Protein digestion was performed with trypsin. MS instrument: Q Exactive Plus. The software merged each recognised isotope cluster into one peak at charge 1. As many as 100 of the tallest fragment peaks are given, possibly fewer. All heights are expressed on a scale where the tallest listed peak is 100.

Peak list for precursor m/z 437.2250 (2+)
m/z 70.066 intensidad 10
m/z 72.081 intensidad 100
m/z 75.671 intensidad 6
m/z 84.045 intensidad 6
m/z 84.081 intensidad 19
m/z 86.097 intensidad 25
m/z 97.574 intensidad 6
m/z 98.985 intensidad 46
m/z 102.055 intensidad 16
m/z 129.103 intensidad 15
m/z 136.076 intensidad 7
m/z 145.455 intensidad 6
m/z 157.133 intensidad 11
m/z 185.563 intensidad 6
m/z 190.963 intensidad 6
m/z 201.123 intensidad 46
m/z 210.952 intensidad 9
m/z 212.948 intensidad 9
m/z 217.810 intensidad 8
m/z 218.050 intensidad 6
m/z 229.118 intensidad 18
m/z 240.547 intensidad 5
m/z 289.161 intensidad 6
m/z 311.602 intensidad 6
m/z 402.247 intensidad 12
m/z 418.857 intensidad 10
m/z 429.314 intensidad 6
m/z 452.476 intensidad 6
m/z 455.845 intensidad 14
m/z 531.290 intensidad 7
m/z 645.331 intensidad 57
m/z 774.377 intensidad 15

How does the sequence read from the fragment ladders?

Precursor record: m/z 437.2250 | charge 2+ | neutral mass 872.435 Da.

y ions, from the C-terminus, starting at water plus a proton (19.018):
y2 289.161: +270.143 = a gap that may be N + R (this step gives no order)
y3 402.247: +113.086 = L/I
y4 531.290: +129.043 = E
y5 645.331: +114.041 = N
y6 774.377: +129.046 = E
What remains between the final y ion and the whole peptide (MH+)? 99.07 = V

The steps fix VENEL<gap 270.143>, where a mass stands for residues that they leave open. Any L could be I.

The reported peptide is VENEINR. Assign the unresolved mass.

- NR: calculated 270.144, observed 270.143
Peptide mass: 872.435 Da (calculated).

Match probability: 99%
What each peak is: V immonium = 72.081 | E-H2O immonium = 84.045 | L/I immonium = 86.097 | E immonium = 102.055 | a2 = 201.123 | b2 = 229.118 | y2 = 289.161 | y3 = 402.247 | y4 = 531.290 | y5 = 645.331 | y6 = 774.377